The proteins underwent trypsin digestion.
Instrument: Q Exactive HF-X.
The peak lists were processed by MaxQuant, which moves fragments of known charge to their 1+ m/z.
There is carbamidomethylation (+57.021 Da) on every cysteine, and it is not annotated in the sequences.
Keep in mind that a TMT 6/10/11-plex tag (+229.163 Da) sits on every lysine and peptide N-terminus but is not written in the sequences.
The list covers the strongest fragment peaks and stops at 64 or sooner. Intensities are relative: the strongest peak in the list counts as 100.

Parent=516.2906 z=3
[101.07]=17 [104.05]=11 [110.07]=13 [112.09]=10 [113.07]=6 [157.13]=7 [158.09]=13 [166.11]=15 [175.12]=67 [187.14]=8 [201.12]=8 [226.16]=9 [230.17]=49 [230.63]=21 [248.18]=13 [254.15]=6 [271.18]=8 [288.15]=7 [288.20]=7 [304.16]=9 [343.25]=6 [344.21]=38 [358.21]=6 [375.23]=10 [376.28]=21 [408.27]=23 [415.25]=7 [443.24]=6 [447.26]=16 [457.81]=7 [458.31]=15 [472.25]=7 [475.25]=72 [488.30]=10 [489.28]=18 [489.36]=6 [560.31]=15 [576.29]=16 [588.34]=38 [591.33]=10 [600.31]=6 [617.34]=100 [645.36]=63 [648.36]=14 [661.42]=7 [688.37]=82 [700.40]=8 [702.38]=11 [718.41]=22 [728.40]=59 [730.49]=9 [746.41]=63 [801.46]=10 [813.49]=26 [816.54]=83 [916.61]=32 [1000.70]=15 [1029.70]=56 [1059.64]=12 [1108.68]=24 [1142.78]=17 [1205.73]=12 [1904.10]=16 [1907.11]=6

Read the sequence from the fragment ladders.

The precursor's neutral mass is 1545.850 Da, given m/z 516.2906 and charge 3+.

y-ion ladder, read starting at the C-terminus, from H2O plus a proton (19.018):
y1 175.12: +156.10 = R
y2 288.20: +113.08 = L/I
y3 375.23: +87.03 = S
y4 489.28: +114.05 = N
y5 560.31: +71.03 = A
y6 617.34: +57.03 = G
y7 688.37: +71.03 = A
y8 801.46: +113.09 = L/I
Whole peptide (MH+) minus the last y ion: 745.40 = a gap (residues unknown)

Reading the b ions from the N-terminus, with a proton (1.007) as the start:
b1 344.21: +343.20 = N with the terminal +229.16
b2 475.25: +131.04 = M
b3 588.34: +113.09 = L/I
b4 645.36: +57.02 = G
b5 746.41: +101.05 = T

The peptide NMLGTLAGANSLR is the match, with a theoretical mass of 1545.850 Da. These steps cannot tell L from I.

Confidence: 99%
Annotated peaks: y6 = 617.34; y7 = 688.37; b2 = 475.25; y1 = 175.12; b5 = 746.41; b4 = 645.36; b5-H2O = 728.40; cleaved tag = 230.17; b1 = 344.21; b3 = 588.34; a5 = 718.41; y4 = 489.28; a2 = 447.26; y5 = 560.31; y1-NH3 = 158.09; immonium M = 104.05; immonium R-NH3 = 112.09; y8 = 801.46; y3 = 375.23; internal-SL = 201.12; y2-NH3 = 271.18; y2 = 288.20; y4-NH3 = 472.25; y3-NH3 = 358.21; y6-NH3 = 600.31